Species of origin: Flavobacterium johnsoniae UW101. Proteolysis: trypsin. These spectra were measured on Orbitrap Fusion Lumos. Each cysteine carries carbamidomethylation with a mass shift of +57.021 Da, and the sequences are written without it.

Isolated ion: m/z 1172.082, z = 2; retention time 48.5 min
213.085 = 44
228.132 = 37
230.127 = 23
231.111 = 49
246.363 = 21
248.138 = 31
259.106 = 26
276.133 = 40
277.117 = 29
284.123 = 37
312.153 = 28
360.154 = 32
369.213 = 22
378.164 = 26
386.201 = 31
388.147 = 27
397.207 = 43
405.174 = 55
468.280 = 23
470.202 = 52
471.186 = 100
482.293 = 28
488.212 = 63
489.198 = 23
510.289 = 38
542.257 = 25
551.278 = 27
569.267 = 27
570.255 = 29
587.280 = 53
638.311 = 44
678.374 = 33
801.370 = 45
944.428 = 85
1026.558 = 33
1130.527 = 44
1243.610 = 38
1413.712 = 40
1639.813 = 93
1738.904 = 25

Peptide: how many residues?
Peptide length = 20 residues.

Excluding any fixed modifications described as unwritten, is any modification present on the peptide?
Yes, modified as follows: methylation on E14.

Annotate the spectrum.
248.14 is a2 | 259.11 is b2-NH3 | 276.13 is b2 | 277.12 is internal FE | 284.12 is internal PEG | 360.15 is internal FET-H2O | 378.16 is internal FET | 386.20 is y3-H2O | 388.15 is b3-NH3 | 397.21 is internal PEGL | 405.17 is b3 | 488.21 is b4-H2O | 489.20 is b4-NH3 | 510.29 is internal PEGLL | 551.28 is y4 | 587.28 is b5-H2O | 638.31 is y5 | 801.37 is y6 | 944.43 is y7 | 1130.53 is y9 | 1243.61 is y10 | 1413.71 is y12 | 1639.81 is y14

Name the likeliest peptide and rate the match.
QFETVVPEGLLSVE[Methyl]YSFQEK (prob. 0.90)

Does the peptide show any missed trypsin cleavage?
Count: 0.